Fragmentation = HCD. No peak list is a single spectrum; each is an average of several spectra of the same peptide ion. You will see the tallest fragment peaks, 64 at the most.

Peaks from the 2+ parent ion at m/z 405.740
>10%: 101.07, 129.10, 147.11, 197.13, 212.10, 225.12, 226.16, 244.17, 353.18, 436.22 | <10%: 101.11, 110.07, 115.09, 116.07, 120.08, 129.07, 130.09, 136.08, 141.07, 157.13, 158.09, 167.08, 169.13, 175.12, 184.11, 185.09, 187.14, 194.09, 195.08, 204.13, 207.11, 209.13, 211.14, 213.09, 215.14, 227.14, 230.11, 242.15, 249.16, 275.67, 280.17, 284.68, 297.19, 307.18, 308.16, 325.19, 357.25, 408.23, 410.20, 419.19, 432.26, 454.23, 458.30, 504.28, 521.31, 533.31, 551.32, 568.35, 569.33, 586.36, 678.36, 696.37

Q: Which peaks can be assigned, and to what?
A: [(101.07, "Imm-Q"), (101.11, "Imm-K"), (129.10, "y1-H2O"), (130.09, "y1-NH3"), (147.11, "y1"), (187.14, "internal-TI-CO"), (197.13, "a2"), (207.11, "b2-H2O"), (211.14, "internal-IP"), (212.10, "internal-QT-H2O"), (215.14, "internal-TI"), (225.12, "b2"), (226.16, "y2-H2O"), (227.14, "y2-NH3"), (230.11, "internal-QT"), (242.15, "internal-LQ"), (244.17, "y2"), (284.68, "y5-H2O^2+"), (325.19, "a3"), (353.18, "b3"), (357.25, "y3"), (436.22, "b4-H2O"), (454.23, "b4"), (458.30, "y4"), (568.35, "y5-H2O"), (569.33, "y5-NH3"), (586.36, "y5")]

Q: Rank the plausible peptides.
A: E(-18.01)LQTIPK
Certainty: 99%